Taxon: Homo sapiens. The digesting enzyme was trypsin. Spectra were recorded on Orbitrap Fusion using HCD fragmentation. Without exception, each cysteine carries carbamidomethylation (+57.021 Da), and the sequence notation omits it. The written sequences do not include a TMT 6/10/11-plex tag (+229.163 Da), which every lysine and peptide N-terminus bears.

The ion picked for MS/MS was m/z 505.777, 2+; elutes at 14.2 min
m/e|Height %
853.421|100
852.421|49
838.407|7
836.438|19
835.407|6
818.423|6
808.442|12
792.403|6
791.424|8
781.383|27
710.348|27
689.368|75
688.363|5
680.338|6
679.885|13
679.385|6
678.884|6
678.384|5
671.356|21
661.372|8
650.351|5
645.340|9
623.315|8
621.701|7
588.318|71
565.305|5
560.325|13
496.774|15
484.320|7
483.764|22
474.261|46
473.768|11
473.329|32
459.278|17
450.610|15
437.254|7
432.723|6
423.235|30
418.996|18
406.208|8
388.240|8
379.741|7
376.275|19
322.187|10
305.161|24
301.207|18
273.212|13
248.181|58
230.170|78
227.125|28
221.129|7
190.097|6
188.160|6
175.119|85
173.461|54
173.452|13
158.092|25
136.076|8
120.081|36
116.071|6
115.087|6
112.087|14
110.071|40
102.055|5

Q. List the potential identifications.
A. ASAETFR
Estimated probability: 0.99

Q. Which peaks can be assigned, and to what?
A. immonium E = 102.055, immonium R-NH3 = 112.087, immonium F = 120.081, y(1)-NH3+ = 158.092, y(1)+ = 175.119, whole tag = 230.170, a(1)+ = 273.212, b(1)+ = 301.207, y(2)-NH3+ = 305.161, y(2)+ = 322.187, b(2)+ = 388.240, y(3)-NH3+ = 406.208, y(3)+ = 423.235, b(3)+ = 459.278, prec-H2O++ = 496.774, a(4)+ = 560.325, b(4)+ = 588.318, y(5)+ = 623.315, a(5)+ = 661.372, b(5)-H2O+ = 671.356, b(5)+ = 689.368, y(6)+ = 710.348, a(6)+ = 808.442, b(6)-H2O+ = 818.423, b(6)+ = 836.438

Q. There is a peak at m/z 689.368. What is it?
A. m/z 689.368 represents b(5)+, namely the first 5 residues (ASAET), charge 1+.

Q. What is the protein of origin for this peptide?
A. Sodium-dependent glucose transporter 1 (MFSD4B, Q5TF39), residues 216 to 222.